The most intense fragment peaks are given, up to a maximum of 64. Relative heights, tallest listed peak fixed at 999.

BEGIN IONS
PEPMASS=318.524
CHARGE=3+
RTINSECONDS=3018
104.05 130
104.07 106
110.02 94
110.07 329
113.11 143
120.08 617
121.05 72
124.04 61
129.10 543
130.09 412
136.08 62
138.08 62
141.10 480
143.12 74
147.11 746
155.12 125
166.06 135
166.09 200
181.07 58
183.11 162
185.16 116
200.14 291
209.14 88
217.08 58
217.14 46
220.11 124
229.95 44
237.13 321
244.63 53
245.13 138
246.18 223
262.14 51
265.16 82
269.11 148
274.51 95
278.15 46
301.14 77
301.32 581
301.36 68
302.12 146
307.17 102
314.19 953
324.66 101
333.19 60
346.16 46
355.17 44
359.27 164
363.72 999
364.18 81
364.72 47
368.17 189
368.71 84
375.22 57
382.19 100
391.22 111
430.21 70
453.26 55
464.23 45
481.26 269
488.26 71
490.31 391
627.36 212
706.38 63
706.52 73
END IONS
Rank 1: NIVHMLVK (very strong, 99%)
Mods: none
Elemental formula: C43H76N12O10S
Monoisotopic mass: 952.5528 Da
Explained intensity: 57%
Measured neutral mass: 952.550 Da
Identified fragments: 147.11: y1; 246.18: y2; 359.27: y3; 490.31: y4; 627.36: y5; 314.19: y5 2+; 363.72: y6 2+; 129.10: y1-H2O; 130.09: y1-NH3; 200.14: a2; 209.14: int(VH-CO); 217.14: int(ML-CO); 237.13: int(VH); 245.13: int(ML); 269.11: int(HM); 368.17: int(VHM); 382.19: int(HML); 481.26: int(IVHM); 104.05: Imm-M; 110.07: Imm-H

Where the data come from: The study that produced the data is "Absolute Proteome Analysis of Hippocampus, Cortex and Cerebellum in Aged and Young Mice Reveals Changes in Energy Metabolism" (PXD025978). The sample was sourced from Mus musculus. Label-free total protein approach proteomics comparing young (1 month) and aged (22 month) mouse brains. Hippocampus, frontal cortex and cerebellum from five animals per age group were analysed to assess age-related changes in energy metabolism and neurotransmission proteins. Sample conditions: strain: C57BL/10J; extract: SDS lysate, MED FASP LysC and trypsin digest. The digest was prepared with trypsin. Mass spectrometer Q Exactive HF, fragmentation HCD.